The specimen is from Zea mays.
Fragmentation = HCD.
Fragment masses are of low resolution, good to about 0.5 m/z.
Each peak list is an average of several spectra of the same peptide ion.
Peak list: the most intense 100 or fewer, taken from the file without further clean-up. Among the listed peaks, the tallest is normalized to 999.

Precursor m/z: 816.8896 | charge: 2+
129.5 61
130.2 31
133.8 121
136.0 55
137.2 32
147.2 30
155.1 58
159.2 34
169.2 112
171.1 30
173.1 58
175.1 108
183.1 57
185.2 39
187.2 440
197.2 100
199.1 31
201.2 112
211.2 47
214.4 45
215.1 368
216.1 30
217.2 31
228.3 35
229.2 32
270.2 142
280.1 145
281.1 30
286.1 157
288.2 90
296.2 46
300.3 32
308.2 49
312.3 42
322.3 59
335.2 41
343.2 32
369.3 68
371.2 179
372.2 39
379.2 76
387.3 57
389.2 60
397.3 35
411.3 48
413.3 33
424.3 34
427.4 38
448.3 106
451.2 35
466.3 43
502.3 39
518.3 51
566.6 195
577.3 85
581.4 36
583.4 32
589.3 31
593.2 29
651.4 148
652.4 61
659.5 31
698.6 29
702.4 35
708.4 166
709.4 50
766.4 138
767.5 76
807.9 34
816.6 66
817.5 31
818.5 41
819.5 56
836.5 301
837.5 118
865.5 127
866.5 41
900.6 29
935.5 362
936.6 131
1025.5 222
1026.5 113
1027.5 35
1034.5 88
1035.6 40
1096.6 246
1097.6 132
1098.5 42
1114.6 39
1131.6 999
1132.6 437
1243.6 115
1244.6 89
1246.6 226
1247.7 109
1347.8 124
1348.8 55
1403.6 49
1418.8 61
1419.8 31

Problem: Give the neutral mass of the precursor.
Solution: M = (m/z − 1.00728) × 2 = 1631.765 Da.

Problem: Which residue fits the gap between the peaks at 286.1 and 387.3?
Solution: The peaks are 101.2 apart, matching threonine (T) with residue mass 101.0.

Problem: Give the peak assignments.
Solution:
mz,ion
175.1,y1 +R
335.2,y2 +C[Carbamidomethyl]
448.3,y3 +L
577.3,y4 +E
708.4,y5 +M
836.5,y6 +Q
935.5,y7 +V
1034.5,y8 +V
1131.6,y9 +P
566.6,y9++
1246.6,y10 +D
1347.8,y11 +T
1418.8,y12 +A
215.1,b2 +DV
286.1,b3 +A
387.3,b4 +T
502.3,b5 +D
698.6,b7 +PV
819.5,y6-NH3
1114.6,y9-NH3
197.2,b2-H2O
369.3,b4-H2O
581.4,b6-H2O
187.2,a2
807.9,precursor-H2O++
709.4,y5 isotope
837.5,y6 isotope
936.6,y7 isotope
1035.6,y8 isotope
1132.6,y9 isotope
1247.7,y10 isotope
1348.8,y11 isotope
1419.8,y12 isotope

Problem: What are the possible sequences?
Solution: DVATDPVVQMELC[Carbamidomethyl]R
Estimated probability: 0.99

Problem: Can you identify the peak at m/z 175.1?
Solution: m/z 175.1 is y1: the last residue (R), charge 1+.

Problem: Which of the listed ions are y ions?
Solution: y1, y2, y3, y4, y5, y6, y7, y8, y9, y10, y11 and y12.

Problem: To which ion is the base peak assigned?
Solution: The peak at m/z 1131.6 comes from y9, that is, the last 9 residues (PVVQMELCR), charge 1+.

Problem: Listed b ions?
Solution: b2, b3, b4, b5 and b7.